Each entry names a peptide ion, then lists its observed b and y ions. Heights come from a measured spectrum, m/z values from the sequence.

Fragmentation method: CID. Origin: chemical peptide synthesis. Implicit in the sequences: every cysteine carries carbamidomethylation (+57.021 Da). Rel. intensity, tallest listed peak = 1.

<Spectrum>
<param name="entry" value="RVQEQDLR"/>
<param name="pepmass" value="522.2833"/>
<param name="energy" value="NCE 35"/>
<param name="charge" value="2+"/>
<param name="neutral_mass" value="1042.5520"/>
<mz_values>756.363 288.203 513.278 175.119 531.289 869.448</mz_values>
<intensity_values>1.00 0.95 0.11 0.05 0.02 0.02</intensity_values>
<assignment>"b6" "y2" "b4" "y1" "y4" "b7"</assignment>
</Spectrum>

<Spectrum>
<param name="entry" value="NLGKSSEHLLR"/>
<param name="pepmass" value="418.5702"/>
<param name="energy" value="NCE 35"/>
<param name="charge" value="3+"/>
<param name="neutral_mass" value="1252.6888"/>
<mz_values>513.788 413.251 401.287 570.330 269.677 228.134 421.230 288.203 485.277 377.714 538.346 841.453 201.147 285.156 427.212 483.754 175.119 716.357</mz_values>
<intensity_values>1.00 0.29 0.11 0.10 0.06 0.05 0.05 0.04 0.04 0.03 0.03 0.03 0.02 0.02 0.02 0.02 0.01 0.01</intensity_values>
<assignment>"y9^2" "b4" "y3" "y10^2" "y4^2" "b2" "y7^2" "y2" "y8^2" "y6^2" "y4" "y7" "y3^2" "b3" "b8^2" "b9^2" "y1" "b7"</assignment>
</Spectrum>

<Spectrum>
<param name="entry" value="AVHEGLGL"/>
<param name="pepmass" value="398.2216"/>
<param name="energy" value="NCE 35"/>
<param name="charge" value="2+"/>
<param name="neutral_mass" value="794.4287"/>
<mz_values>607.320 664.341 189.123 132.102 625.330 308.172 171.113 332.674 488.271 494.236 437.214 302.207 359.229 313.169</mz_values>
<intensity_values>1.00 0.67 0.51 0.20 0.11 0.09 0.07 0.05 0.05 0.05 0.04 0.02 0.02 0.01</intensity_values>
<assignment>"b6" "b7" "y2" "y1" "y6" "b3" "b2" "b7^2" "y5" "b5" "b4" "y3" "y4" "y6^2"</assignment>
</Spectrum>

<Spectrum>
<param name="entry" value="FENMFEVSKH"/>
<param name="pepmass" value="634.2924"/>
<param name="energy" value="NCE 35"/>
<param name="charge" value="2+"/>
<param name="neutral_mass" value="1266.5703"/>
<mz_values>746.383 496.237 991.467 599.315 391.161 798.313 877.424 277.118 470.272 560.758 669.270 1112.508 371.204 522.202 897.381 984.413 556.758 1120.509 284.172 373.695 439.215</mz_values>
<intensity_values>1.00 0.80 0.71 0.56 0.37 0.37 0.37 0.34 0.27 0.24 0.24 0.24 0.20 0.20 0.20 0.15 0.12 0.05 0.02 0.02 0.02</intensity_values>
<assignment>"y6" "y8^2" "y8" "y5" "b3" "b6" "y7" "b2" "y4" "y9^2" "b5" "b9" "y3" "b4" "b7" "b8" "b9^2" "y9" "y2" "y6^2" "y7^2"</assignment>
</Spectrum>

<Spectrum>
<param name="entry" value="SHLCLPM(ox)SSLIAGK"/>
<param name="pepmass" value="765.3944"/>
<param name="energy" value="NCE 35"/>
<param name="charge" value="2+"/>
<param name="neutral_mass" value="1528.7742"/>
<mz_values>919.492 611.297 1305.691 1192.606 1032.576 1255.617 338.182 855.385 498.213 1326.654 225.098 388.255 653.349 721.878 275.171 1142.533 675.404 1383.676 708.350 501.340 516.792 588.372 628.312 1029.449 428.196 571.770 663.831 692.342 822.439 942.417</mz_values>
<intensity_values>1.00 0.66 0.65 0.54 0.33 0.30 0.27 0.24 0.16 0.13 0.12 0.08 0.08 0.08 0.07 0.07 0.06 0.06 0.04 0.03 0.03 0.03 0.03 0.03 0.02 0.02 0.02 0.02 0.02 0.02</intensity_values>
<assignment>"y9" "b5" "y12" "y11" "y10" "b11" "b3" "b7" "b4" "b12" "b2" "y4" "y12^2" "y13^2" "y3" "b10" "y7" "b13" "b6" "y5" "y10^2" "y6" "b11^2" "b9" "b7^2" "b10^2" "b12^2" "b13^2" "y8" "b8"</assignment>
</Spectrum>

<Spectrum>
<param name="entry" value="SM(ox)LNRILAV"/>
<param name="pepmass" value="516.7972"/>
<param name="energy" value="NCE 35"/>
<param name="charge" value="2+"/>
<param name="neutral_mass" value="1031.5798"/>
<mz_values>458.258 844.471 189.123 422.739 731.387 798.520 915.508 302.207 399.763 366.197 618.303 685.436 235.075 415.292 286.200 348.159 462.202 473.281 571.393 343.221</mz_values>
<intensity_values>1.00 0.59 0.23 0.17 0.15 0.11 0.09 0.08 0.06 0.05 0.05 0.05 0.04 0.04 0.02 0.02 0.02 0.02 0.02 0.01</intensity_values>
<assignment>"b8^2" "b7" "y2" "b7^2" "b6" "y7" "b8" "y3" "y7^2" "b6^2" "b5" "y6" "b2" "y4" "y5^2" "b3" "b4" "y8^2" "y5" "y6^2"</assignment>
</Spectrum>

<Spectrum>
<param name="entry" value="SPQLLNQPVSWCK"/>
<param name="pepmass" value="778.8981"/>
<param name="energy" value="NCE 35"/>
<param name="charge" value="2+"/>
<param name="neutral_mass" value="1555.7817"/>
<mz_values>1018.477 580.255 1131.562 539.319 977.541 493.223 1244.646 307.143 426.235 686.856 653.362 904.435 1250.653 1410.683 735.382 1064.573 452.721 679.323 566.284 1372.704 313.151 388.692 622.826 509.742 781.420 878.473</mz_values>
<intensity_values>1.00 0.93 0.58 0.37 0.33 0.30 0.25 0.24 0.24 0.22 0.21 0.21 0.14 0.13 0.11 0.10 0.07 0.07 0.06 0.06 0.05 0.05 0.03 0.02 0.01 0.01</intensity_values>
<assignment>"y8" "y4" "y9" "b5" "b9" "y3" "y10" "y2" "b4" "y11^2" "b6" "y7" "b11" "b12" "y12^2" "b10" "y7^2" "y5" "y9^2" "y11" "b3" "y6^2" "y10^2" "y8^2" "b7" "b8"</assignment>
</Spectrum>